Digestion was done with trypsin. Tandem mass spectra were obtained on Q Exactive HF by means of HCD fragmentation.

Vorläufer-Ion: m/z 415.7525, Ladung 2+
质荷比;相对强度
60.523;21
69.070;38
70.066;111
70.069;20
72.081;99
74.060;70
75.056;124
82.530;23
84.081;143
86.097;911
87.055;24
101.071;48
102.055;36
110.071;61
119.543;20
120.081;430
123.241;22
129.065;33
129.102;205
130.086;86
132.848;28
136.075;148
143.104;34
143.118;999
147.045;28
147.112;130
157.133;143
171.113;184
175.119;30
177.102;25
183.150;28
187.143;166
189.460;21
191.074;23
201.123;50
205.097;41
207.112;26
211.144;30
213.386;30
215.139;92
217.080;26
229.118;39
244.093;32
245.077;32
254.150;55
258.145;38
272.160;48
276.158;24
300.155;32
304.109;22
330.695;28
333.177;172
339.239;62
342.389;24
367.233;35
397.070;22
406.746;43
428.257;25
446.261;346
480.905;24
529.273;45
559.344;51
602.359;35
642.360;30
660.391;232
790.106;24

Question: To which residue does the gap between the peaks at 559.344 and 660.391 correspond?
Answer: Gap 101.047: threonine (T), residue mass 101.048.

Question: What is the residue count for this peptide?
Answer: 8 amino acid residues.

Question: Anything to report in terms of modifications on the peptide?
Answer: Negative.

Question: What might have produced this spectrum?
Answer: GITILGEK (99%)

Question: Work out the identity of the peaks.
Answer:
74.060  Imm-T
84.081  Imm-K-NH3
86.097  Imm-L/I
102.055  Imm-E
129.102  y1-H2O
130.086  y1-NH3
143.118  a2
147.112  y1
171.113  b2
187.143  internal-IT-CO
215.139  internal-IT
254.150  b3-H2O
258.145  y2-H2O
272.160  b3
276.158  y2
300.155  internal-LGE
333.177  y3
367.233  b4-H2O
406.746  p-H2O²⁺
446.261  y4
559.344  y5
660.391  y6

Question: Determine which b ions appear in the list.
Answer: b2 and b3.

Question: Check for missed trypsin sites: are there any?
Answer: None present.

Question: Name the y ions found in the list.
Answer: y1, y2, y3, y4, y5 and y6.